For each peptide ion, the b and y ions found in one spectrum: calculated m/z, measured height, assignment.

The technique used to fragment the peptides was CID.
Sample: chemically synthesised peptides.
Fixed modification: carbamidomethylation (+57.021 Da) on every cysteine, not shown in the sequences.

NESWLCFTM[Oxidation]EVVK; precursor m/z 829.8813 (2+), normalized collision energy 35
1029.474=100 y8
1142.558=62 y9
722.375=28 y6
869.444=28 y7
630.288=26 b5
708.339=26 y11(2+)
1328.638=21 y10
1415.670=17 y11
1512.650=17 b12
790.319=14 b6
621.328=10 y5
1413.581=10 b11
474.292=9 y4
664.823=9 y10(2+)
772.860=9 y12(2+)
517.204=7 b4
571.783=7 y9(2+)
937.387=7 b7
244.093=5 b2
331.125=5 b3
1038.435=5 b8
1185.470=5 b9
246.181=3 y2
1314.513=3 b10

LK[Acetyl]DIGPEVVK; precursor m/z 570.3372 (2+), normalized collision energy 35
856.477=100 y8
628.366=43 y6
284.197=29 b2
399.224=27 b3
741.451=23 y7
513.795=17 y9(2+)
512.308=12 b4
894.493=7 b8
993.562=6 b9
246.181=5 y2
286.176=3 y5(2+)
345.250=3 y3
795.425=2 b7
1026.583=2 y9
285.168=1 b5(2+)
447.750=1 b8(2+)

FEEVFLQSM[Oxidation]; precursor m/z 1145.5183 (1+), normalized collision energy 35
893.440=100 b7
765.382=66 b6
980.472=58 b8
641.296=41 y5
494.228=31 y4
652.298=22 b5
740.365=14 y6
381.144=12 y3
505.229=12 b4
869.407=10 y7
406.161=9 b3
998.450=2 y8

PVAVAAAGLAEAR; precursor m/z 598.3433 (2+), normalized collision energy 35
616.341=100 y6
829.453=85 y9
580.345=77 b7
758.416=59 y8
687.378=56 y7
999.558=53 y11
509.308=40 b6
446.236=34 y4
367.234=32 b4
268.166=30 b3
438.271=30 b5
559.320=26 y5
928.521=24 y10
375.199=23 y3
750.451=22 b9
821.488=20 b10
637.367=16 b8
197.128=12 b2
950.531=10 b11
246.156=8 y2
500.283=6 y11(2+)
1021.568=5 b12
549.817=3 y12(2+)
415.230=2 y9(2+)
464.764=2 y10(2+)
344.193=1 y7(2+)
1098.627=1 y12

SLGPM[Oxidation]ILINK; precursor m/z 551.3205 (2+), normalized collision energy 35
451.262=100 y8(2+)
901.518=36 y8
422.752=16 y7(2+)
261.156=7 y2
374.240=7 y3
201.123=5 b2
487.324=5 y4
844.496=5 y7
841.485=4 b8
507.804=3 y9(2+)
615.317=3 b6
728.401=3 b7
258.145=2 b3
600.408=2 y5
955.528=2 b9

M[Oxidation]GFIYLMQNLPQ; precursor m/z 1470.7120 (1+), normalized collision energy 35
1227.590=100 b10
1114.506=9 b9
872.404=4 b7
1000.463=4 b8
741.364=2 b6
1006.503=2 y8
1324.643=2 b11

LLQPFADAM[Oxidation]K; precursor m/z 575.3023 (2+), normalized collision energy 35
795.371=100 y7
355.234=29 b3
462.218=28 y8(2+)
227.175=12 b2
923.429=11 y8
480.212=8 y4
452.287=7 b4
518.760=7 y9(2+)
365.185=5 y3
551.249=5 y5
698.318=5 y6
670.392=4 b6
349.663=3 y6(2+)
785.419=3 b7
398.189=1 y7(2+)
599.355=1 b5

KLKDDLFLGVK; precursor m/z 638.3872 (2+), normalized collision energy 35
906.493=100 y8
1034.588=93 y9
574.340=77 y10(2+)
517.798=64 y9(2+)
1147.672=64 y10
791.466=58 y7
676.439=43 y6
1129.662=43 b10
600.335=32 b5
973.572=27 b8
303.203=17 y3
416.287=16 y4
1030.593=16 b9
242.186=15 b2
485.308=15 b4
563.355=15 y5
370.281=13 b3
860.488=13 b7
565.334=12 b10(2+)
713.419=9 b6
515.800=8 b9(2+)
357.213=6 b6(2+)
487.289=5 b8(2+)
246.181=4 y2
430.747=1 b7(2+)

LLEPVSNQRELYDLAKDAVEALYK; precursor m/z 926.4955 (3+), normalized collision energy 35
1211.634=100 y21(2+)
908.472=63 y8
1036.567=27 y9
793.445=26 y7
1276.156=24 y22(2+)
1037.574=20 b9
1107.604=18 y10
1557.791=17 b13
494.297=16 y4
993.021=16 b17(2+)
1234.655=16 b22(2+)
610.848=15 y11(2+)
1113.574=14 y19(2+)
722.408=12 y6
1220.688=11 y11
1178.113=10 b21(2+)
1316.187=10 b23(2+)
779.399=9 b13(2+)
1142.595=9 b20(2+)
1442.764=9 b12
518.787=8 y9(2+)
623.340=8 y5
806.435=8 y14(2+)
835.941=7 b14(2+)
1028.539=7 b18(2+)
1335.715=7 y12
1741.912=7 b15
871.460=6 b15(2+)
1279.700=6 b11
310.176=5 y2
423.260=5 y3
554.306=5 y10(2+)
668.361=5 y12(2+)
1078.073=5 b19(2+)
1166.616=5 b10
1498.779=5 y13
356.218=4 b3
881.473=4 b8
1070.058=4 y18(2+)
1332.698=4 y23(2+)
552.339=3 b5
639.371=3 b6
640.354=3 b11(2+)
749.893=3 y13(2+)
1670.875=3 b14
583.812=2 b10(2+)
870.956=2 y15(2+)
949.007=2 y16(2+)

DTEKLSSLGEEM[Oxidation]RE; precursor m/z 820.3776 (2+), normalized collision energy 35
1053.452=100 y9
762.864=91 y13(2+)
766.304=85 y6
1166.536=52 y10
647.819=41 y11(2+)
746.851=35 b13(2+)
966.420=35 y8
587.304=33 b5
674.336=26 b6
712.340=24 y12(2+)
879.388=24 y7
709.282=17 y5
580.240=15 y4
874.452=15 b8
451.197=13 y3
761.368=13 b7
474.219=11 b4
1189.558=9 b11
346.124=7 b3
931.473=7 b9
1060.516=7 b10
304.162=4 y2
437.729=4 b8(2+)
440.197=4 y7(2+)
527.229=4 y9(2+)
583.772=4 y10(2+)
595.283=4 b11(2+)
668.800=4 b12(2+)
1294.631=4 y11
466.240=2 b9(2+)
483.713=2 y8(2+)
530.761=2 b10(2+)
1336.594=2 b12

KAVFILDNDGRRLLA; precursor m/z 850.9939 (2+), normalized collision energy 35
787.471=100 b7
685.447=83 y6
806.470=46 b14(2+)
1016.541=46 b9
914.517=35 y8
559.360=16 b5
672.444=16 b6
693.386=14 b12(2+)
457.762=12 y8(2+)
472.324=11 y4
749.928=11 b13(2+)
751.428=11 y13(2+)
701.894=9 y12(2+)
446.276=6 b4
628.425=6 y5
1385.765=6 b12
1229.664=5 b11
299.208=3 b3
786.946=3 y14(2+)
901.514=3 b8
1029.544=2 y9
394.239=1 b7(2+)
571.817=1 y10(2+)
615.336=1 b11(2+)
800.474=1 y7
1142.628=1 y10